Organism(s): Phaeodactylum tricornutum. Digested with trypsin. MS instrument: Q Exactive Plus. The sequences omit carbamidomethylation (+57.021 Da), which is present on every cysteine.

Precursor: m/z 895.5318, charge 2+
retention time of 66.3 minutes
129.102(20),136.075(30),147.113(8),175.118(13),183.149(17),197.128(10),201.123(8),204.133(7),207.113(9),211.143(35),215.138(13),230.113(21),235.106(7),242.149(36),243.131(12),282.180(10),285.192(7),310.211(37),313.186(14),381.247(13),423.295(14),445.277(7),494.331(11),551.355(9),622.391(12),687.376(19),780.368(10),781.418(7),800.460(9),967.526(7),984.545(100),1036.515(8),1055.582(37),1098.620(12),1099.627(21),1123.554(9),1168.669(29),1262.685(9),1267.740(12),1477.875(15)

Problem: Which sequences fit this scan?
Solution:
  AGLAPLVLAPSLGGQLQGK, probability 99%

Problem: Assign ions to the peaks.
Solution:
* 147.11 = y1
* 204.13 = y2
* 445.28 = y4
* 687.38 = y7
* 800.46 = y8
* 984.55 = y10
* 1055.58 = y11
* 1168.67 = y12
* 1267.74 = y13
* 1477.88 = y15
* 242.15 = b3
* 313.19 = b4
* 622.39 = b7
* 129.10 = y1-H2O
* 967.53 = y10-NH3
* 285.19 = a4
* 183.15 = internal PL-CO
* 201.12 = internal SL
* 211.14 = internal PL
* 282.18 = internal LAP
* 310.21 = internal PLV
* 381.25 = internal APLV
* 423.30 = internal PLVL
* 494.33 = internal PLVLA

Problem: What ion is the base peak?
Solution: Ion: y10. m/z: 984.545. Corresponds to the last 10 residues (PSLGGQLQGK), charge 1+.

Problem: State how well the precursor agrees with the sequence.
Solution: With a calculated m/z of 895.5304, the error comes to +1.6 ppm.

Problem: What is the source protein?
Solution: Thioredoxin domain-containing protein (PHATRDRAFT_56519, B7G445), residues 344 to 362.

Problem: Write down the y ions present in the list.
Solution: y1, y2, y4, y7, y8, y10, y11, y12, y13 and y15.